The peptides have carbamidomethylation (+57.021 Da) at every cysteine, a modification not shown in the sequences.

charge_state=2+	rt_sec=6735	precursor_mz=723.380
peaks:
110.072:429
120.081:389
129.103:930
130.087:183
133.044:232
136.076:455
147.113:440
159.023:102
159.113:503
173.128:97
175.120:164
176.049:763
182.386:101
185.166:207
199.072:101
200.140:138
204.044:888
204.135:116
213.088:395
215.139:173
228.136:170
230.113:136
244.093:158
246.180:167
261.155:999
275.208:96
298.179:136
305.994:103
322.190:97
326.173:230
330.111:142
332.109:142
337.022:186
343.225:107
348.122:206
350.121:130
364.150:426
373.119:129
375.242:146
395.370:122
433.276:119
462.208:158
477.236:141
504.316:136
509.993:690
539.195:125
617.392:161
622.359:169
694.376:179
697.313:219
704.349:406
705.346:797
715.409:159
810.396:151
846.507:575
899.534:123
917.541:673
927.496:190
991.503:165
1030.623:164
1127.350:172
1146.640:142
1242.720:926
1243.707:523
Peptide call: [+43.0058]-CPDIATQLAGTKK
ID confidence: probable, 90%
Modifications: carbamylation on the N-terminus
Calculated monoisotopic mass: 1444.7344 Da
Intensity explained: 37%
Bond coverage: 9 of 12
Protein match: Glutathione synthetase (GSS, P48637)
Residues: 294-306
Measured neutral mass: 1444.745 Da
Order not shown by the fragments: P2-D3, T6-Q7, G10-T11
Explained peaks: y1 147.113; y2 275.208; y4 433.276; y5 504.316; y6 617.392; y8 846.507; y9 917.541; y10 1030.623; y12 1242.720; b1 204.044; y1-H2O 129.103; y1-NH3 130.087; y9-H2O 899.534; a1 176.049; int AGT 230.113; int PDI 326.173; Imm-C(cam) 133.044

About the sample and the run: Sample origin: Homo sapiens. Sample details: strain: HEK293T; material: cells; method: Q Exactive, data-dependent MS/MS. Proteolysis: trypsin. Fragmentation was done with HCD.